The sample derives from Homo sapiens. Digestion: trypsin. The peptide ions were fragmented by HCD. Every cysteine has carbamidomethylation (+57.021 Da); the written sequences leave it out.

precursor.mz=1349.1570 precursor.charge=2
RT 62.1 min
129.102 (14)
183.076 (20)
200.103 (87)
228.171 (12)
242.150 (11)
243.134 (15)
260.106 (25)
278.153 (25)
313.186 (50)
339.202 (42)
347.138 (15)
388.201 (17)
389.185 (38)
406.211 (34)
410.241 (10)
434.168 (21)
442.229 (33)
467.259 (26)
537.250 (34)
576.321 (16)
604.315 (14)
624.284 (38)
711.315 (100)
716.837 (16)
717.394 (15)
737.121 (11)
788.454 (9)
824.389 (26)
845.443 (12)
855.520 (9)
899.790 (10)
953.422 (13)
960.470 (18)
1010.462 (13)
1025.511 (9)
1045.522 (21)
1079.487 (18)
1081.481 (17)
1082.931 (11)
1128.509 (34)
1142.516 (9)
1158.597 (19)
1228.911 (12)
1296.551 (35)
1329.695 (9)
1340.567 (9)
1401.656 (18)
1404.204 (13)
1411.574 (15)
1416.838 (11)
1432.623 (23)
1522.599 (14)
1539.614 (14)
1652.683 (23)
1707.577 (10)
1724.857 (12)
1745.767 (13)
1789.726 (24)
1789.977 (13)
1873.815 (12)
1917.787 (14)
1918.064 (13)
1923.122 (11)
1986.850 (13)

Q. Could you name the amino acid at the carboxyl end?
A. Lysine, i.e. K.

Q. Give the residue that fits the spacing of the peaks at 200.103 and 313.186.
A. The distance between the peaks is 113.083, which fits the residue mass of leucine or isoleucine (L/I), 113.084.

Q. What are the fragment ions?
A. 278.15: y(2) +MK, 406.21: y(3) +Q, 537.25: y(4) +M, 624.28: y(5) +S, 711.32: y(6) +S, 200.10: b(2) +AQ, 313.19: b(3) +L, 442.23: b(4) +E, 129.10: y(1)-H2O, 388.20: y(3)-H2O, 389.19: y(3)-NH3, 183.08: b(2)-NH3, 339.20: int(PLQ), 347.14: int(SMQ), 434.17: int(SSMQ), 467.26: int(PLQQ), 604.32: int(PLQQH)

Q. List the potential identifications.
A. AQLEPLQQHLQDSQQEISSMQMK
Confidence: 0.99
Alternative assignments: n/a

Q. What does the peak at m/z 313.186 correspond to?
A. At m/z 313.186: b(3), corresponding to the first 3 residues (AQL), charge 1+.